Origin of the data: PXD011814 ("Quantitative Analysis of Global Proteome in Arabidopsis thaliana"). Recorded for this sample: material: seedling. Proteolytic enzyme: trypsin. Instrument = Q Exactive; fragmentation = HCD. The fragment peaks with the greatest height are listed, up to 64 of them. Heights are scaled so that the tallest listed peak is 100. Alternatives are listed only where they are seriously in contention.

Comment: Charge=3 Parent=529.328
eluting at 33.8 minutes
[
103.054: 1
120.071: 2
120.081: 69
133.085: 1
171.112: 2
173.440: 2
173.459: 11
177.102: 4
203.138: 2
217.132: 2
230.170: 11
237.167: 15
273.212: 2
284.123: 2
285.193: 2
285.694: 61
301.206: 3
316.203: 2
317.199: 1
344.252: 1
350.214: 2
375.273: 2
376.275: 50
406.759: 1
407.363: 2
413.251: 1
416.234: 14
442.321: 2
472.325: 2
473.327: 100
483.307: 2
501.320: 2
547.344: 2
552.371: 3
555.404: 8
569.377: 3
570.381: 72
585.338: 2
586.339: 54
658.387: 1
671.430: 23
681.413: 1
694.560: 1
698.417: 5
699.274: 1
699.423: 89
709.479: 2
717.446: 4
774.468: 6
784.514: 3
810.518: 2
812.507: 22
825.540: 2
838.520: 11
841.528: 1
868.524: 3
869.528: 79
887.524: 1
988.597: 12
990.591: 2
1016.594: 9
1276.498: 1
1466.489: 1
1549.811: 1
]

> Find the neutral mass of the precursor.
That works out to 1584.962 Da: (m/z − 1.00728) × 3.

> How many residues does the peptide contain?
Residue count: 11.

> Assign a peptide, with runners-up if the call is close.
1. (+229.16)-ADLGLLGFPPK(+229.16) (confidence 99%)

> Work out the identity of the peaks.
120.081 is imm. F, 171.112 is int LG, 230.170 is whole tag, 237.167 is y2^2, 273.212 is a1, 285.694 is y3^2, 301.206 is b1, 376.275 is y1, 416.234 is b2, 473.327 is y2, 501.320 is a3, 552.371 is y3-H2O, 570.381 is y3, 586.339 is b4, 671.430 is a5, 681.413 is b5-H2O, 699.423 is b5, 717.446 is y4, 774.468 is y5, 784.514 is a6, 812.507 is b6, 841.528 is a7, 869.528 is b7, 988.597 is a8, 1016.594 is b8

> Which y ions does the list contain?
y1, y2, y3, y4 and y5.